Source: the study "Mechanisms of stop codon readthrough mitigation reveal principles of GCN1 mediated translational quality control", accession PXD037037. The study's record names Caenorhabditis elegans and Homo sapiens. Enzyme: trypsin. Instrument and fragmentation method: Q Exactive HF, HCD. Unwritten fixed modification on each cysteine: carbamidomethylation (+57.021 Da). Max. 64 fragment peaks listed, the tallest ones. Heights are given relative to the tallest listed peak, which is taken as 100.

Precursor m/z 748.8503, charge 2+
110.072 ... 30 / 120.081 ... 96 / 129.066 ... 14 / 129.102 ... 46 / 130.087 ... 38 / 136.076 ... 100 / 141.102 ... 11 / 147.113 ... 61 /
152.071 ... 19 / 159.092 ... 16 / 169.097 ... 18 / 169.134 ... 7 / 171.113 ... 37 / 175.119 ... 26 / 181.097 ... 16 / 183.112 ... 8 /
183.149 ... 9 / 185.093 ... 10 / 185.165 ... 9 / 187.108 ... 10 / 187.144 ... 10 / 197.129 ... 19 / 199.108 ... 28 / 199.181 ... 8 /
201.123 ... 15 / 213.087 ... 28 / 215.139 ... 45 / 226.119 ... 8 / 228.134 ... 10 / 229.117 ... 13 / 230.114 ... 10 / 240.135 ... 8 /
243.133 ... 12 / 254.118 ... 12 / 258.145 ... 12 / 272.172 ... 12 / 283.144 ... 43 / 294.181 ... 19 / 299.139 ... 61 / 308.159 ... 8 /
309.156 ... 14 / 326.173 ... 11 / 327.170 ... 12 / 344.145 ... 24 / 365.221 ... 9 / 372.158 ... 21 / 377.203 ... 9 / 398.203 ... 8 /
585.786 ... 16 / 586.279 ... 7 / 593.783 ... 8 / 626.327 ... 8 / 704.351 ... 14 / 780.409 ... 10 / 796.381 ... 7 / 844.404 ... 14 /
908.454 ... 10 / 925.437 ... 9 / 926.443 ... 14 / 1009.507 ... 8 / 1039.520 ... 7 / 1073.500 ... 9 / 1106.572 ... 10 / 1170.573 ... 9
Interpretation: YFPTQAM(+31.99)NFAFK
Assignment confidence: 0.40
Runners-up: something unlisted, 0.60
Ions assigned: y1+ at 147.113, y2+ at 294.181, y3+ at 365.221, y5+ at 626.327, y10++ at 593.783, y1-H2O+ at 129.102, y1-NH3+ at 130.087, a2+ at 283.144, int(PTQ-H2O) at 309.156, int(PTQ) at 327.170, int(PTQA) at 398.203, imm F at 120.081, imm Y at 136.076